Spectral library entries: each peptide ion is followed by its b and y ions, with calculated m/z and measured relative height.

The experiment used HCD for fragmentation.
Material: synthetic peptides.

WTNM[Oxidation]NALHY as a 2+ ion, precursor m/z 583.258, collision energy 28
182.08 22 y(1)
288.13 33 b(2)
319.14 63 y(2)
382.67 4 y(6)++
402.18 4 b(3)
432.22 20 y(3)
439.69 15 y(7)++
490.22 11 y(8)++
492.72 18 b(8)++
503.26 19 y(4)
549.21 4 b(4)
617.30 25 y(5)
663.26 2 b(5)
734.29 4 b(6)
764.34 22 y(6)
847.38 8 b(7)
878.38 100 y(7)
979.43 76 y(8)

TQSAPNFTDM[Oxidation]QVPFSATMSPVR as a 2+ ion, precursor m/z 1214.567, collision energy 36
175.12 7 y(1)
230.11 20 b(2)
317.15 7 b(3)
371.24 8 y(3)
458.27 9 y(4)
589.31 6 y(5)
690.36 7 y(6)
761.40 8 y(7)
848.43 8 y(8)
1092.55 100 y(10)
1191.62 15 y(11)

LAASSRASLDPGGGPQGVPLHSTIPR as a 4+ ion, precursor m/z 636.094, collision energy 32
175.12 9 y(1)
185.13 52 b(2)
256.17 5 b(3)
272.17 15 y(2)
343.20 2 b(4)
355.70 20 y(6)++
372.70 2 b(8)++
385.26 2 y(3)
412.24 3 y(7)++
429.25 2 b(9)++
434.58 17 y(12)+++
453.59 2 y(13)+++
460.77 51 y(8)++
486.30 6 y(4)
486.76 7 b(10)++
510.30 5 y(9)++
523.95 72 y(16)+++
538.81 13 y(10)++
562.30 5 y(17)+++
563.80 2 b(12)++
573.34 29 y(5)
592.31 4 b(13)++
602.84 4 y(11)++
620.82 3 b(14)++
651.37 25 y(12)++
679.88 7 y(13)++
708.39 15 y(14)++
710.39 17 y(6)
733.37 3 b(16)++
733.73 3 y(22)+++
736.90 23 y(15)++
744.40 8 b(8)
757.40 2 b(24)+++
762.74 7 y(23)+++
785.43 57 y(16)++
786.42 44 y(24)+++
810.09 14 y(25)+++
823.48 5 y(7)
857.48 11 b(9)
920.53 100 y(8)
972.51 66 b(10)
1019.60 3 y(9)
1076.62 9 y(10)
1126.59 4 b(12)
1183.61 2 b(13)
1240.63 3 b(14)

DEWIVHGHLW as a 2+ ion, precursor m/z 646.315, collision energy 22
205.10 17 y(1)
245.08 12 b(2)
318.18 23 y(2)
431.16 40 b(3)
431.24 3 y(7)++
455.24 3 y(3)
487.73 30 b(8)++
512.26 20 y(4)
524.28 51 y(8)++
544.27 100 b(9)++
588.80 15 y(9)++
643.31 13 b(5)
649.32 41 y(5)
748.39 42 y(6)
780.37 14 b(6)
837.39 3 b(7)
861.47 27 y(7)
974.45 36 b(8)
1047.55 10 y(8)
1087.53 17 b(9)

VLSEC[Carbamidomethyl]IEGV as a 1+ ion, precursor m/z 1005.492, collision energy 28
118.09 2 y(1)
213.16 21 b(2)
300.19 15 b(3)
304.15 12 y(3)
417.23 10 y(4)
429.23 25 b(4)
577.27 35 y(5)
589.27 100 b(5)
702.35 47 b(6)
706.31 7 y(6)
793.34 10 y(7)
831.39 34 b(7)
888.41 17 b(8)
906.42 4 y(8)

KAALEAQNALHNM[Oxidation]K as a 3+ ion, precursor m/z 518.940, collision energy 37
147.11 16 y(1)
200.14 16 b(2)
257.16 4 b(5)++
271.18 16 b(3)
273.13 23 y(4)++
292.67 9 b(6)++
294.15 23 y(2)
329.67 9 y(5)++
356.70 2 b(7)++
365.19 18 y(6)++
384.26 34 b(4)
408.19 59 y(3)
413.72 7 b(8)++
422.21 6 y(7)++
449.24 6 b(9)++
486.24 6 y(8)++
513.30 57 b(5)
521.76 15 y(9)++
545.25 100 y(4)
574.31 6 b(11)++
584.34 54 b(6)
586.28 10 y(10)++
631.34 5 b(12)++
642.82 7 y(11)++
658.33 46 y(5)
678.34 12 y(12)++
712.40 34 b(7)
713.86 9 y(13)++
729.37 28 y(6)
826.44 23 b(8)
843.41 37 y(7)
897.48 13 b(9)
971.47 7 y(8)
1010.56 6 b(10)
1042.51 15 y(9)
1171.55 9 y(10)

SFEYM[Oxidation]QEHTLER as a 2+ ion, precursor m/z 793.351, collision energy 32
175.12 61 y(1)
235.11 100 b(2)
304.16 35 y(2)
364.15 66 b(3)
417.25 32 y(3)
518.29 56 y(4)
527.21 14 b(4)
530.25 29 y(8)++
611.78 34 y(9)++
655.35 94 y(5)
676.30 21 y(10)++
749.84 6 y(11)++
784.39 64 y(6)
912.45 74 y(7)
1059.49 30 y(8)
1222.55 20 y(9)
1351.59 12 y(10)

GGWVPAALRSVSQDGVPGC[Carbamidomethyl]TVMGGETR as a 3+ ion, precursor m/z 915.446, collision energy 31
175.12 10 y(1)
276.17 16 y(2)
301.13 100 b(3)
400.20 16 b(4)
519.25 17 y(5)
582.76 66 y(11)++
591.32 3 b(12)++
650.29 26 y(6)
741.38 3 b(15)++
749.36 12 y(7)
850.41 15 y(8)
1010.44 6 y(9)
1067.46 11 y(10)
1124.54 7 y(22)++
1164.51 95 y(11)
1173.07 49 y(23)++
1181.64 23 b(12)
1320.60 9 y(13)
1424.73 4 b(14)
1580.82 18 b(16)